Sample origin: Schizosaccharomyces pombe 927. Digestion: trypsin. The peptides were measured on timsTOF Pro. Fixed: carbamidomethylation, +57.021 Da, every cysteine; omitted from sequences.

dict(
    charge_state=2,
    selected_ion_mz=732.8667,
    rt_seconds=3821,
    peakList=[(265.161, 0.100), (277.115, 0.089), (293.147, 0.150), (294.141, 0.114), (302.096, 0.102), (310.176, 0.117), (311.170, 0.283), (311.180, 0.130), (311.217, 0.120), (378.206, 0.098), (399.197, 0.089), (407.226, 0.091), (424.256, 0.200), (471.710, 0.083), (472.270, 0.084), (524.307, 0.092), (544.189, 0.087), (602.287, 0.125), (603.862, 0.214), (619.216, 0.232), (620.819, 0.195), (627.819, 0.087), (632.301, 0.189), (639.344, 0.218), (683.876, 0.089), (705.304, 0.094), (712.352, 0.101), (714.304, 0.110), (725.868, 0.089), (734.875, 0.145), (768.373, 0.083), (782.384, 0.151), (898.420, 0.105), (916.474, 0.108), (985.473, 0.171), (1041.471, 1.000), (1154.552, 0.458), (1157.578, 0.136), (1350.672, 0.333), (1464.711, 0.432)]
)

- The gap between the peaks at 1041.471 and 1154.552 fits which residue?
  Measured gap 113.081 versus residue mass 113.084: a match to leucine or isoleucine (L/I).

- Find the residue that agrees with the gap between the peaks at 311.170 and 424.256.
  For a gap of 113.086, the match is leucine or isoleucine (L/I), with residue mass 113.084.

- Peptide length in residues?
  A total of 13 residues.

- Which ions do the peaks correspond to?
  310.18 y2
524.31 y4
639.34 y5
768.37 y6
1041.47 y9
1154.55 y10
1350.67 y12
311.17 b3
424.26 b4
293.15 y2-NH3
294.14 b3-NH3
407.23 b4-NH3
1464.71 precursor

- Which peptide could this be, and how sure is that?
  NPVLGSEEDTLKY (confidence 99%)

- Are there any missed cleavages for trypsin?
  1 found, after K12.

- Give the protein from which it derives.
  Protoheme IX farnesyltransferase, mitochondrial (cox10, Q9Y7Y4), residues 375 to 387.

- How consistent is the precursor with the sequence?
  Expected m/z 732.8645; deviation +3.0 ppm.